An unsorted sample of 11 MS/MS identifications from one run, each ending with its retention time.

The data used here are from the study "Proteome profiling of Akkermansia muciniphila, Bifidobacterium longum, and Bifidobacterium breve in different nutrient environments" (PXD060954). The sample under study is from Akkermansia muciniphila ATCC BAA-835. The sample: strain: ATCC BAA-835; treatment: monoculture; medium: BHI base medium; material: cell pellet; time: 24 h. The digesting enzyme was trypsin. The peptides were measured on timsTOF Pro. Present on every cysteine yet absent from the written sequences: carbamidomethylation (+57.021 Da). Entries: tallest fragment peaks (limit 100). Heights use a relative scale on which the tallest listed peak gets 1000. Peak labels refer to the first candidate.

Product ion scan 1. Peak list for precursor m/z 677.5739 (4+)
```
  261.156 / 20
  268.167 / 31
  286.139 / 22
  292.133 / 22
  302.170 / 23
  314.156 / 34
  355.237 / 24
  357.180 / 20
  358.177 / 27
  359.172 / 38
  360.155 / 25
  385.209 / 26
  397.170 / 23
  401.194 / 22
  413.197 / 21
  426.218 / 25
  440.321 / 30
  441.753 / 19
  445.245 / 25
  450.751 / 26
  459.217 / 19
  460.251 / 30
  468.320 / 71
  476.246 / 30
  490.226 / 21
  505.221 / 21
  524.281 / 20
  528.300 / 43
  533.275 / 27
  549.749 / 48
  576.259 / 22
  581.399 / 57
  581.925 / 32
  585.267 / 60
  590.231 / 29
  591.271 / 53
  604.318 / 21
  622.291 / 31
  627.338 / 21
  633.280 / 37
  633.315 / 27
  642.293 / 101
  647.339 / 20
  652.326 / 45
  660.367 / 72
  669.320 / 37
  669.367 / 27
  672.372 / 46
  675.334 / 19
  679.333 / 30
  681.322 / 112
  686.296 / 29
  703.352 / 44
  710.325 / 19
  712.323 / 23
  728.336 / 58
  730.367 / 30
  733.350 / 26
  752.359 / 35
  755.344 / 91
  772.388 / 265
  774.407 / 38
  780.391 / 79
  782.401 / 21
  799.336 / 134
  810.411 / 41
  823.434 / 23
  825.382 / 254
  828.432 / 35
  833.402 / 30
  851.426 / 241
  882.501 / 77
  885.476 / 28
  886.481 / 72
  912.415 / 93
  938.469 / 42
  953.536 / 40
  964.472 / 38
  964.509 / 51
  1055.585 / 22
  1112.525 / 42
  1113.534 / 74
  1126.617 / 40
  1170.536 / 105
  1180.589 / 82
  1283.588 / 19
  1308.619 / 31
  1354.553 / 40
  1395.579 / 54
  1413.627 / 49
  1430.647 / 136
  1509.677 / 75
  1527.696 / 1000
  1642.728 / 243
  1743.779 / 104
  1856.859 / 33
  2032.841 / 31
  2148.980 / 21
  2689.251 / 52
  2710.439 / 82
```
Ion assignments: 490.226 = y4; 591.271 = y5 +T; 728.336 = y6 +H; 825.382 = y7 +P; 413.197 = y7++; 938.469 = y8 +L; 549.749 = y9++ +C; 585.267 = y10++ +A; 1283.588 = y11 +N; 642.293 = y11++; 1430.647 = y12 +F; 1527.696 = y13 +P; 1642.728 = y14 +D; 1743.779 = y15 +T; 581.925 = y15+++; 1856.859 = y16 +L; 681.322 = b5; 780.391 = b6 +V; 851.426 = b7 +A; 426.218 = b7++; 964.509 = b8 +L; 533.275 = b9++ +T; 1180.589 = b10 +D; 710.325 = y6-H2O; 576.259 = y10-H2O++; 633.280 = y11-H2O++; 1413.627 = y12-NH3; 1509.677 = y13-H2O; 755.344 = y13-H2O++; 524.281 = b9-H2O++; 823.434 = a7; 359.172 = int PFN; 360.155 = int DPF
Possible identities:
- FKEEFVALTDPFNACLPHTEEGR, probability 99%
Probably co-isolated: ILAGIIPIDSGQR (2+, m/z 676.90): 468.320 = b5; 581.399 = b6; 885.476 = y8; 1055.585 = y10; 1126.617 = y11
Elution time: 20.9 minutes

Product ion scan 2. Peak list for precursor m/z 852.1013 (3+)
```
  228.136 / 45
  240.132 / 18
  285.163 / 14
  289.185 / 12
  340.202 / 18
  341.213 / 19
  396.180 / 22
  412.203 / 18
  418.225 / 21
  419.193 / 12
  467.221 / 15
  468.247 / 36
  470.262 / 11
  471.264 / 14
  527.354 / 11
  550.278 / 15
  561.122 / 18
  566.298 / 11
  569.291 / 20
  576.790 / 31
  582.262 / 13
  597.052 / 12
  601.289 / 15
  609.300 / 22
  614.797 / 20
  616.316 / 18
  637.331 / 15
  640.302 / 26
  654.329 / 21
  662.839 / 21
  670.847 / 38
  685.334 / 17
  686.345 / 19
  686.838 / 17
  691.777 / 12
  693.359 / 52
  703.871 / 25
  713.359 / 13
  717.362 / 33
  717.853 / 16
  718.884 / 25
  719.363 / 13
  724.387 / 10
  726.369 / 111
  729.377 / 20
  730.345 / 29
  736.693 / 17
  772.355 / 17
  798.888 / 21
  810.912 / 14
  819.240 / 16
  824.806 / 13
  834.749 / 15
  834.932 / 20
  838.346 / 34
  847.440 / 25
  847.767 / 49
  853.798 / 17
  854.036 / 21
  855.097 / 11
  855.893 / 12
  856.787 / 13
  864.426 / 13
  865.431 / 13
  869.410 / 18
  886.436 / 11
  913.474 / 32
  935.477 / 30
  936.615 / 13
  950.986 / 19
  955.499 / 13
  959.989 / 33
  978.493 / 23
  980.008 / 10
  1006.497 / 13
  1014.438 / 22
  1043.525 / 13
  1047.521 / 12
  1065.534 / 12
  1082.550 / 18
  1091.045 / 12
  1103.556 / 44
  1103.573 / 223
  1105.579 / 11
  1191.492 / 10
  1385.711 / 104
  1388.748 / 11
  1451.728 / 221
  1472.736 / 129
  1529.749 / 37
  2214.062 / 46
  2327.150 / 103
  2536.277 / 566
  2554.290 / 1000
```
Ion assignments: 289.185 = y3 +AAK; 418.225 = y4 +E; 935.477 = y9; 468.247 = y9++; 1103.573 = y11 +PA; 616.316 = y12++ +Q; 1385.711 = y14 +PG; 693.359 = y14++; 1472.736 = y15 +S; 834.932 = y17++ +PV; 978.493 = y19++ +MR; 2214.062 = y21 +EE; 2327.150 = y22 +L; 228.136 = b2 +QV; 341.213 = b3 +L; 470.262 = b4 +E; 730.345 = b6 +EM; 886.436 = b7 +R; 1082.550 = b9 +PV; 1451.728 = b13; 726.369 = b13++; 959.989 = b18++; 471.264 = y5-H2O; 869.410 = b7-NH3; 1065.534 = b9-NH3; 576.790 = b10-NH3++; 717.362 = b13-H2O++; 717.853 = b13-NH3++; 950.986 = b18-H2O++; 2554.290 = precursor; 240.132 = int PAA; 419.193 = int FAEA
Possible identities:
- QVLEEMRPVSPGQPAAVEFAEAAK, probability 99%
Elution time: 18.3 minutes

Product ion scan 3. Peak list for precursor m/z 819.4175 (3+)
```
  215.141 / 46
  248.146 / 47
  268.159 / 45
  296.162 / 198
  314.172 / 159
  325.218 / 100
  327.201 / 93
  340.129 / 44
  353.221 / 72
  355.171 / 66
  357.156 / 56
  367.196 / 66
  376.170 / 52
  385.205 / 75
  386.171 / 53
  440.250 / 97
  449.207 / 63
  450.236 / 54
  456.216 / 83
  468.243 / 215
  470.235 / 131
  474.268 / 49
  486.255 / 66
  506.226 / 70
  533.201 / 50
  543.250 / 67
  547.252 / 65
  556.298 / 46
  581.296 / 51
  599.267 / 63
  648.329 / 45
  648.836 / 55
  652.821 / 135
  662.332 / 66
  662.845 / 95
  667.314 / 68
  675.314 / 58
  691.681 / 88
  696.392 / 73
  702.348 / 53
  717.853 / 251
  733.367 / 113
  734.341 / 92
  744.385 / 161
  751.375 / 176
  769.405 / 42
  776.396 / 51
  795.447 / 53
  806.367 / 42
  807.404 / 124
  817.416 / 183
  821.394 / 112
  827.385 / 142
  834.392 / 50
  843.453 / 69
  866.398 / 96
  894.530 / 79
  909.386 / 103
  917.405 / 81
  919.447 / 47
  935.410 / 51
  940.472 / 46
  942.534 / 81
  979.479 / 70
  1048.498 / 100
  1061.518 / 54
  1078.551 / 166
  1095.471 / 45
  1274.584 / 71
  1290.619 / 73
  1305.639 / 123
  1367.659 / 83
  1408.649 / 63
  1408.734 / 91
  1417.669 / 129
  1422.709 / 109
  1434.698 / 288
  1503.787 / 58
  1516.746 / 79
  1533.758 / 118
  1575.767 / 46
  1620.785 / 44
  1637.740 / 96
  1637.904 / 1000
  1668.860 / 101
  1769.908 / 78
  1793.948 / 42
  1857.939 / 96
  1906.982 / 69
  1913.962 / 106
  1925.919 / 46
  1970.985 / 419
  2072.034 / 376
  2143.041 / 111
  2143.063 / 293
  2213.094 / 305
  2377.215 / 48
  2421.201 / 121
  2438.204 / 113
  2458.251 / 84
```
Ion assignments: 470.235 = y4; 599.267 = y5 +E; 827.385 = y7 +DL; 940.472 = y8 +L; 648.329 = y12++; 1408.734 = y13 +I; 1668.860 = y15 +M(ox)L; 1769.908 = y16 +T; 1913.962 = y18 +GS; 1970.985 = y19 +G; 2072.034 = y20 +T; 2143.063 = y21 +A; 776.396 = y23+++ +LA; 314.172 = b3 +ELA; 385.205 = b4 +A; 486.255 = b5 +T; 935.410 = b10; 1048.498 = b11 +L; 1516.746 = b16; 1857.939 = b19 +LDL; 1906.982 = y19-CH4SO; 296.162 = b3-H2O; 367.196 = b4-H2O; 468.243 = b5-H2O; 917.405 = b10-H2O; 215.141 = a2; 449.207 = int STM(ox)L; 648.836 = y12++ 13C
Possible identities:
- ELAATGGSTM(ox)LIGGQILDLEGEHK, probability 99%
Elution time: 20.6 minutes

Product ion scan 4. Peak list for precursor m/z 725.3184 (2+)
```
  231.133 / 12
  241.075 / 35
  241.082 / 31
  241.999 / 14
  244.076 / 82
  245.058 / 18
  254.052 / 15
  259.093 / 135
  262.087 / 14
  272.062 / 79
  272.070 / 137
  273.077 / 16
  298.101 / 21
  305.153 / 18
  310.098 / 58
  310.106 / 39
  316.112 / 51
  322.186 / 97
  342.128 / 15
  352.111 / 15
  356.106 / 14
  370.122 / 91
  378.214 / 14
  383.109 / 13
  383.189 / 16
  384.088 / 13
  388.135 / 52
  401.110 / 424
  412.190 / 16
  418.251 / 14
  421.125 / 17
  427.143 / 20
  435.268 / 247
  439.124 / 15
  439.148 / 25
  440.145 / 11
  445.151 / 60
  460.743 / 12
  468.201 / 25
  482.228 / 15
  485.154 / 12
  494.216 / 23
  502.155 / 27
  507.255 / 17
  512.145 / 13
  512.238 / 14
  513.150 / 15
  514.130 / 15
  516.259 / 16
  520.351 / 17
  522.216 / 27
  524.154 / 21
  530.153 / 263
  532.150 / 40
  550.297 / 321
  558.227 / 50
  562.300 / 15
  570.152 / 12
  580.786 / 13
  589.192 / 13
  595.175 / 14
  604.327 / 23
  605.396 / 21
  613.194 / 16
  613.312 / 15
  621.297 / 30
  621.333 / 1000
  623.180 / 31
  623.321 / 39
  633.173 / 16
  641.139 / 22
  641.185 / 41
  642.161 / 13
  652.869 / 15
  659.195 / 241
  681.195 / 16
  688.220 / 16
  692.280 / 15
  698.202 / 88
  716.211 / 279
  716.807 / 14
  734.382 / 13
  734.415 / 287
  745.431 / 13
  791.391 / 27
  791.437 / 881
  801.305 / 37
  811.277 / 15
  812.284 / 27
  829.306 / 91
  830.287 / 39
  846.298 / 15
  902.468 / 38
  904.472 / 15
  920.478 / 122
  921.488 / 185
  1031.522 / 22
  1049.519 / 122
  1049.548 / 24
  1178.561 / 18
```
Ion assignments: 322.186 = y2 +FR; 435.268 = y3 +I; 550.297 = y4 +D; 621.333 = y5 +A; 734.415 = y6 +I; 791.437 = y7 +G; 920.478 = y8 +E; 460.743 = y8++; 1049.519 = y9 +E; 1178.561 = y10 +E; 272.070 = b2 +(pyro)-QC; 401.110 = b3 +E; 530.153 = b4 +E; 659.195 = b5 +E; 716.211 = b6 +G; 829.306 = b7 +I; 902.468 = y8-H2O; 516.259 = y9-H2O++; 580.786 = y10-H2O++; 384.088 = b3-NH3; 512.145 = b4-H2O; 641.185 = b5-H2O; 642.161 = b5-NH3; 698.202 = b6-H2O; 244.076 = a2; 502.155 = a4; 688.220 = a6; 801.305 = a7; 716.807 = precursor-NH3++; 241.082 = int EE-H2O; 259.093 = int EE; 298.101 = int EEG-H2O; 316.112 = int EEG; 370.122 = int EEE-H2O; 388.135 = int EEE; 445.151 = int EEEG
Possible identities:
- (pyro)-QCEEEGIADIFR, probability 99%
Elution time: 22.7 minutes

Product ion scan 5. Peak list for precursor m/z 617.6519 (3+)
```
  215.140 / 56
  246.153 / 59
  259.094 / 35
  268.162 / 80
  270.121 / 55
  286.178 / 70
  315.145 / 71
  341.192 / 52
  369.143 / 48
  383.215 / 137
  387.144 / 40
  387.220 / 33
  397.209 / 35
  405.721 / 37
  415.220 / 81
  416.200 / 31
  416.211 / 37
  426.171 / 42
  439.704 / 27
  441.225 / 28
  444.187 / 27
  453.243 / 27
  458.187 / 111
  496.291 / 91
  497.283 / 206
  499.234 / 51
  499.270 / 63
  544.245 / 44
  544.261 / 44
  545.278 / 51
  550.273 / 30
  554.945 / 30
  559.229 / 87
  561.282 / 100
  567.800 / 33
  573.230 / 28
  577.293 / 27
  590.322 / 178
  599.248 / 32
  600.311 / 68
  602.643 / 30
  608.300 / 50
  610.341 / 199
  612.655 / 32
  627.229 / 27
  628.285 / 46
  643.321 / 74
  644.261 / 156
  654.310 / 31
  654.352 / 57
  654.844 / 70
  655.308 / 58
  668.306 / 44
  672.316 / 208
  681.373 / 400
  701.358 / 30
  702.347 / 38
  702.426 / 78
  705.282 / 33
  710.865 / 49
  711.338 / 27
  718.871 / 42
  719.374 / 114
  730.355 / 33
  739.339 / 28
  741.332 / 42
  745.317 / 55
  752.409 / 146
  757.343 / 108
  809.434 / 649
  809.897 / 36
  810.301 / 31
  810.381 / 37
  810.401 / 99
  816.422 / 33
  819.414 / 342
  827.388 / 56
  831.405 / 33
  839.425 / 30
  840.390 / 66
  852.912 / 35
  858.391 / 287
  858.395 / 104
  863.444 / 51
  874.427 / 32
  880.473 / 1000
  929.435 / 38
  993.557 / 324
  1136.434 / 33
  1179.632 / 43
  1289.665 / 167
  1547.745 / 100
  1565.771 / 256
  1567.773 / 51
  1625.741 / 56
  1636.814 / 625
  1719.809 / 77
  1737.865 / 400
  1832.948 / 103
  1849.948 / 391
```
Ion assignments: 246.153 = y2 +AR; 383.215 = y3 +H; 496.291 = y4 +I; 610.341 = y5 +N; 681.373 = y6 +A; 341.192 = y6++; 752.409 = y7 +A; 809.434 = y8 +G; 880.473 = y9 +A; 993.557 = y10 +L; 497.283 = y10++; 1179.632 = y11 +W; 590.322 = y11++; 654.352 = y12++ +Q; 718.871 = y13++ +E; 1565.771 = y14 +E; 1636.814 = y15 +A; 1737.865 = y16 +T; 215.140 = b2 +LT; 286.178 = b3 +A; 415.220 = b4 +E; 544.261 = b5 +E; 672.316 = b6 +Q; 858.395 = b7 +W; 863.444 = y9-NH3; 1547.745 = y14-H2O; 809.897 = y15-H2O++; 810.401 = y15-NH3++; 268.162 = b3-H2O; 397.209 = b4-H2O; 654.310 = b6-H2O; 840.390 = b7-H2O; 387.220 = a4; 315.145 = int QW; 444.187 = int EQW; 458.187 = int AEEQ; 573.230 = int EEQW
Possible identities:
- LTAEEQWLAGAANIHAR, probability 99%
Elution time: 18.2 minutes

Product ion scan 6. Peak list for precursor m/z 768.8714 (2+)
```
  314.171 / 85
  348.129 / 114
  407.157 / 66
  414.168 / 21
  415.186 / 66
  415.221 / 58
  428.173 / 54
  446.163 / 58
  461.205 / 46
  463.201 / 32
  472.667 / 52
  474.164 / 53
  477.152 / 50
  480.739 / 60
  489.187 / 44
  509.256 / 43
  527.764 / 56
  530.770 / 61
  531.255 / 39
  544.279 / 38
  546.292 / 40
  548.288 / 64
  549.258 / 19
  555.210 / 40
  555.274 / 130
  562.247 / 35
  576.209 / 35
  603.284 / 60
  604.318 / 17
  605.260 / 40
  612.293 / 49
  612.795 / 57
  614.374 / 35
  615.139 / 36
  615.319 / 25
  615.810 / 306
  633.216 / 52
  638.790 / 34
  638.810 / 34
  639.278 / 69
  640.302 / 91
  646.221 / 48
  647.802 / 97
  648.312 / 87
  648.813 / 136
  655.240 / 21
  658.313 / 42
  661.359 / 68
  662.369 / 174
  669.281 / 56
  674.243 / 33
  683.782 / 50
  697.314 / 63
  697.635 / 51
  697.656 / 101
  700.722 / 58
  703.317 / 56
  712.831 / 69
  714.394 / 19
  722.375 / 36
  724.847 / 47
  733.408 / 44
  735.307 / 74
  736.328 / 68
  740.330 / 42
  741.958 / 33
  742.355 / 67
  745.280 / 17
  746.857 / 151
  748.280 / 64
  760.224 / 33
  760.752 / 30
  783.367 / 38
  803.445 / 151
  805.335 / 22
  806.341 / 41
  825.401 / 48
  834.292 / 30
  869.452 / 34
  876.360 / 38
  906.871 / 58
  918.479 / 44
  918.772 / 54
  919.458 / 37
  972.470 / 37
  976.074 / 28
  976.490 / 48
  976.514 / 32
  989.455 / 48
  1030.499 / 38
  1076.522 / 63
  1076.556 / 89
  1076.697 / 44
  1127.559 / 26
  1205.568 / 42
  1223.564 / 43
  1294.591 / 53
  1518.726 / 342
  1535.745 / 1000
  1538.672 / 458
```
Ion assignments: 548.288 = y4; 661.359 = y5 +L; 803.445 = y7 +AA; 918.479 = y8 +D; 1076.556 = y10 +TG; 1223.564 = y11 +M(ox); 612.293 = y11++; 1294.591 = y12 +A; 647.802 = y12++; 314.171 = b3 +IEA; 461.205 = b4 +M(ox); 562.247 = b5 +T; 805.335 = b8 +GDA; 876.360 = b9 +A; 989.455 = b10 +L; 531.255 = y4-NH3; 714.394 = y6-H2O; 1205.568 = y11-H2O; 603.284 = y11-H2O++; 615.810 = y12-CH4SO++; 638.810 = y12-H2O++; 703.317 = y13-H2O++; 555.274 = b6-CH4SO; 612.795 = y11++ 13C
Possible identities:
- IEAM(ox)TGDAALEMIR, probability 99%
Elution time: 17.8 minutes

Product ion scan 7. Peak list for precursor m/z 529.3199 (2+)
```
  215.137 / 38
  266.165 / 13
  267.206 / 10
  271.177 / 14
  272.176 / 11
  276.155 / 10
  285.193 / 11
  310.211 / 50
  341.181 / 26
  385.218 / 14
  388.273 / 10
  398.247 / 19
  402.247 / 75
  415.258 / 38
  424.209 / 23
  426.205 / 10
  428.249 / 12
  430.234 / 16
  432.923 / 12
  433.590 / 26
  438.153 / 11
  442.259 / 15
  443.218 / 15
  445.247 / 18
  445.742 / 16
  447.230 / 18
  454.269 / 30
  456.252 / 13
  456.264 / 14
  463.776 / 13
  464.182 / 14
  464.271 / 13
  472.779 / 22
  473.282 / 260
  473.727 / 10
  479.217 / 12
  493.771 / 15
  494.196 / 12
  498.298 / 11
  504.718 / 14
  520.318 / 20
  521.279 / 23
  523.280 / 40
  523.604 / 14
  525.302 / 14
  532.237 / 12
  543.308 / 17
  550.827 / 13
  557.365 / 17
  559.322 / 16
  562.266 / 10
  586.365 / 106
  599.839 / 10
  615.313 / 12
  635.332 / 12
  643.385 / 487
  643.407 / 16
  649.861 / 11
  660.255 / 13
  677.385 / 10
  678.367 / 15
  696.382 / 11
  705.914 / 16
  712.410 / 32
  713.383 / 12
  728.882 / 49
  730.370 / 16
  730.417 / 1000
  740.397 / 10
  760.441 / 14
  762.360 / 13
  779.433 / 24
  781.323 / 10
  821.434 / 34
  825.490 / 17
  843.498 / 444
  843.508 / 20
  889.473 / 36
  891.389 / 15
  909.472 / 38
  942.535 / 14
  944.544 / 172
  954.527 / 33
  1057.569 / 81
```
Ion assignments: 402.247 = y4; 473.282 = y5 +A; 586.365 = y6 +I; 643.385 = y7 +G; 730.417 = y8 +S; 843.508 = y9 +I; 944.544 = y10 +T; 472.779 = y10++; 215.137 = b2 +IT; 415.258 = b4 +IS; 271.177 = y2-NH3; 385.218 = y4-NH3; 456.252 = y5-NH3; 712.410 = y8-H2O; 713.383 = y8-NH3; 825.490 = y9-H2O; 463.776 = y10-H2O++; 464.271 = y10-NH3++; 310.211 = b3-H2O; 454.269 = b5-H2O; 520.318 = precursor-H2O++
Possible identities:
- ITISGIAGGIR, probability 99%
Elution time: 17.8 minutes

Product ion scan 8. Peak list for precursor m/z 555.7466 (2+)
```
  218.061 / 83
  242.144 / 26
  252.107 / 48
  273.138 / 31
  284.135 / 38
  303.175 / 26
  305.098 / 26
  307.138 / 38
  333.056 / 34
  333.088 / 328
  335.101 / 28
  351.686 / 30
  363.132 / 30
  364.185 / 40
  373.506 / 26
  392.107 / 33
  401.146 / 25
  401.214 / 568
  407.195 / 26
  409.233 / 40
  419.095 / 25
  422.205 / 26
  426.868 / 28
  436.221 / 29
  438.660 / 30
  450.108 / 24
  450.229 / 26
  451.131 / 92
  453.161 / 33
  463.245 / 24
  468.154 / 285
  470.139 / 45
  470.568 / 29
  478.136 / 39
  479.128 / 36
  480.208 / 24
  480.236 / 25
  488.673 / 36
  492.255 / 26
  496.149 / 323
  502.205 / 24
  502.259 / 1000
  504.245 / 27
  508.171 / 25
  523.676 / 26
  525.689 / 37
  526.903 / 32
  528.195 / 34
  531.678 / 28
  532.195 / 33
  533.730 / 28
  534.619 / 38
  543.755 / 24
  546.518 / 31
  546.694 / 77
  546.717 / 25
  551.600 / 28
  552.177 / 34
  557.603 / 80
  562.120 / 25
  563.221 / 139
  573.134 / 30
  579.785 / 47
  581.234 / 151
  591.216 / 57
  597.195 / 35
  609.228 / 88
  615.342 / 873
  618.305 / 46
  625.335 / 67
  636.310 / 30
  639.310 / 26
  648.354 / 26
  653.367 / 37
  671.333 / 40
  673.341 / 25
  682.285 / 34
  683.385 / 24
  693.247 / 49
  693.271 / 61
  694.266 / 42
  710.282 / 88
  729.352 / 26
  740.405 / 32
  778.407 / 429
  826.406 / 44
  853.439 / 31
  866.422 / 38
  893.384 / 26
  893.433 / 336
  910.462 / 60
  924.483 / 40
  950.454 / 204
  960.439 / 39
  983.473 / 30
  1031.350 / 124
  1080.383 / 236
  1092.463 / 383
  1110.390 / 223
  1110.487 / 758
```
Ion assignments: 401.214 = y3 +PER; 502.259 = y4 +T; 615.342 = y5 +I; 778.407 = y6 +Y; 893.433 = y7 +D; 950.454 = y8 +G; 218.061 = b2 +CG; 333.088 = b3 +D; 496.149 = b4 +Y; 609.228 = b5 +I; 710.282 = b6 +T; 478.136 = b4-H2O; 591.216 = b5-H2O; 468.154 = a4; 581.234 = a5; 682.285 = a6; 1110.487 = precursor
Possible identities:
- CGDYITPER, probability 99%
Elution time: 10.4 minutes

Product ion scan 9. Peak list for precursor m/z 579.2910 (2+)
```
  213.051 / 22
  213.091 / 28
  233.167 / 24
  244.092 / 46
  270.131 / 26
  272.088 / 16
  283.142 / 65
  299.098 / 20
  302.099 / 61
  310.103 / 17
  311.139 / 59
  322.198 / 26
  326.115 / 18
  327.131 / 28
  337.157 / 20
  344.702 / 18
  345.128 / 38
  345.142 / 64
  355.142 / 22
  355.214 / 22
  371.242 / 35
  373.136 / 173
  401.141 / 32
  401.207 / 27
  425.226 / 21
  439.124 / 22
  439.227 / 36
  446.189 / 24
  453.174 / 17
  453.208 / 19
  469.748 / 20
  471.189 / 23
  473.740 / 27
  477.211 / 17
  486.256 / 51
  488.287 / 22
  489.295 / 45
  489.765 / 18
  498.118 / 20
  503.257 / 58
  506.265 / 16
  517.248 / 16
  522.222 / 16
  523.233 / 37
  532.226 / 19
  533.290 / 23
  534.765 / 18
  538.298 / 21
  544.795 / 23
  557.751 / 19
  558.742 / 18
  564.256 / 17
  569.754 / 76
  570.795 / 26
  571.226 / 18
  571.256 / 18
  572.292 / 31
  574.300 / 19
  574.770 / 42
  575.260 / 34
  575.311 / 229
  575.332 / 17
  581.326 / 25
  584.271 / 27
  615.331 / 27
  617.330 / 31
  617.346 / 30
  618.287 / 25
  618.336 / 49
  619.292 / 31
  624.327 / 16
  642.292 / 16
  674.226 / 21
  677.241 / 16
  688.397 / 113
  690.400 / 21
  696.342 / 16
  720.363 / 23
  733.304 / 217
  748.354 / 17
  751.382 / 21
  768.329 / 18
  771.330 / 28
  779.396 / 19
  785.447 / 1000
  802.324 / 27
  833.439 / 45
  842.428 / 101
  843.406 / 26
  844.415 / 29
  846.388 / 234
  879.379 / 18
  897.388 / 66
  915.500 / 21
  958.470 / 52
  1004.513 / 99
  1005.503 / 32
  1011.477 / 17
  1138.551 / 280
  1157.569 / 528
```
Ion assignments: 488.287 = y4; 575.311 = y5 +S; 688.397 = y6 +L; 344.702 = y6++; 785.447 = y7 +P; 486.256 = y9++ +GE; 244.092 = b3 +ADG; 373.136 = b4 +E; 534.765 = y10-H2O++; 345.142 = a4; 1157.569 = precursor; 302.099 = int DGE
Possible identities:
- ADGEPLSAEIR, probability 99%
Elution time: 13.4 minutes

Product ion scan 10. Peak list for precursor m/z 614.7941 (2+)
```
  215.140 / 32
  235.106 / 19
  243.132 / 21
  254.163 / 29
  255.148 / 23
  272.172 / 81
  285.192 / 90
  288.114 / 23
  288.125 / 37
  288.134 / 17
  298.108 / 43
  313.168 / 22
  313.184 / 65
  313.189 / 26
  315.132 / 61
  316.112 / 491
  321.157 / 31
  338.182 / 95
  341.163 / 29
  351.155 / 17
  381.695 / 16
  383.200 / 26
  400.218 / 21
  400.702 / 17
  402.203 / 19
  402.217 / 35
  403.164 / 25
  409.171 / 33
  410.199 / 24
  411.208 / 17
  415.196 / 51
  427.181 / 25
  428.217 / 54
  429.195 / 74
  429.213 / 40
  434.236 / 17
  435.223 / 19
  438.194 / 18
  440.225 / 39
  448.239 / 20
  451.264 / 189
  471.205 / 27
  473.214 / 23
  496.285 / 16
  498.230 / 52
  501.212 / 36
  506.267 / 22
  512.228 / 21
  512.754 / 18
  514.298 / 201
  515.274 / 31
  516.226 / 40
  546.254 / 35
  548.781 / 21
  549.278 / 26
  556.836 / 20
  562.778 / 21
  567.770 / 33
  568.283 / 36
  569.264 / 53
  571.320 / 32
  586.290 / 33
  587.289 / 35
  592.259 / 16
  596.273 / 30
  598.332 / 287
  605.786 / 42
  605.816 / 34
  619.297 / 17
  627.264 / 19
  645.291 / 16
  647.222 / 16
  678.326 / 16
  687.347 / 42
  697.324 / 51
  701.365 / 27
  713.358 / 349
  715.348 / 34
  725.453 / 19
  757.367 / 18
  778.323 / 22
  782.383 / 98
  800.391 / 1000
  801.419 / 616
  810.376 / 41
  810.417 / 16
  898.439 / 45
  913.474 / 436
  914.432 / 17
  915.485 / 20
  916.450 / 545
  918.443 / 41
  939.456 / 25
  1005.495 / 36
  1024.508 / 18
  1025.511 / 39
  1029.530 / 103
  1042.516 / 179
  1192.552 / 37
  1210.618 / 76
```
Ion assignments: 338.182 = y2 +YR; 451.264 = y3 +I; 598.332 = y4 +F; 713.358 = y5 +D; 800.391 = y6 +S; 400.702 = y6++; 913.474 = y7 +L; 1042.516 = y8 +E; 316.112 = b3 +DAE; 429.195 = b4 +L; 516.226 = b5 +S; 778.323 = b7 +DF; 321.157 = y2-NH3; 434.236 = y3-NH3; 782.383 = y6-H2O; 448.239 = y7-H2O++; 1024.508 = y8-H2O; 512.754 = y8-H2O++; 605.786 = precursor-H2O++; 215.140 = int EL-CO; 243.132 = int EL
Possible identities:
- DAELSDFIYR, probability 99%
Probably co-isolated: AGALDWTLEPR (2+, m/z 614.82): 272.172 = y2; 313.184 = b4; 514.298 = y4; 801.419 = y6; 916.450 = y7; 1029.530 = y8
Elution time: 19.3 minutes

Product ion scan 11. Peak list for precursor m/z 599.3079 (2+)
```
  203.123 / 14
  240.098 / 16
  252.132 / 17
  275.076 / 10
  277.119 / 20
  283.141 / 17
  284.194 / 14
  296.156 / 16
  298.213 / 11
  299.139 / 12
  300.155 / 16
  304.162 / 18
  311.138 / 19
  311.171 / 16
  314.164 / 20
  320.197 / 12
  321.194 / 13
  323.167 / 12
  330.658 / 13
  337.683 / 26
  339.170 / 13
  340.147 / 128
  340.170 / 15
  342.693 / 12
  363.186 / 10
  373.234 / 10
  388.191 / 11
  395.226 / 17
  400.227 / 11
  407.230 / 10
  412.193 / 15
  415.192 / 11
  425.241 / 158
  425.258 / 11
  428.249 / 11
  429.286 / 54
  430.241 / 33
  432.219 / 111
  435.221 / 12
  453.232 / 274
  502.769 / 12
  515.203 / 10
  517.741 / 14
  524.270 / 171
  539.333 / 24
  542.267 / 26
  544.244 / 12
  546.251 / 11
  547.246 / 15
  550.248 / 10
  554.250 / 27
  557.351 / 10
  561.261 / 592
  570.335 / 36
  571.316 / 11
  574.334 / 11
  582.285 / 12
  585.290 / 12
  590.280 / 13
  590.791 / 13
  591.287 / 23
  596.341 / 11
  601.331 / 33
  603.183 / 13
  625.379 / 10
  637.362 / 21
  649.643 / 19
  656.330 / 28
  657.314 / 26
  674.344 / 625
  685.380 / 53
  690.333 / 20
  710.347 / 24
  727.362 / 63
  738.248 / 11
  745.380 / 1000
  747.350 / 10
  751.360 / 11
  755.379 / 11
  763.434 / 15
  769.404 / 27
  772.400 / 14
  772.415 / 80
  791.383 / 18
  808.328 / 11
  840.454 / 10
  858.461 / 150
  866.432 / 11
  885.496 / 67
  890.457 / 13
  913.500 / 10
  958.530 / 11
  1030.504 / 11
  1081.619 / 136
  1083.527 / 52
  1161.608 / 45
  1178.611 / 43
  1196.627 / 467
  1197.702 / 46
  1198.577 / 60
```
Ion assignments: 304.162 = y2 +ER; 432.219 = y3 +Q; 561.261 = y4 +E; 674.344 = y5 +L; 337.683 = y5++; 745.380 = y6 +A; 858.461 = y7 +I; 340.147 = b3 +(pyro)-QEV; 453.232 = b4 +I; 524.270 = b5 +A; 637.362 = b6 +L; 415.192 = y3-NH3; 544.244 = y4-NH3; 656.330 = y5-H2O; 657.314 = y5-NH3; 727.362 = y6-H2O; 840.454 = y7-H2O; 435.221 = b4-H2O; 425.241 = a4; 590.791 = precursor-NH3++; 284.194 = int VIA; 298.213 = int IAL
Possible identities:
- (pyro)-QEVIALEQER, probability 99%
Probably co-isolated: NPVLSEQPALK (2+, m/z 598.34): 311.171 = b3; 772.415 = y7; 885.496 = y8; 1081.619 = y10
Elution time: 13.7 minutes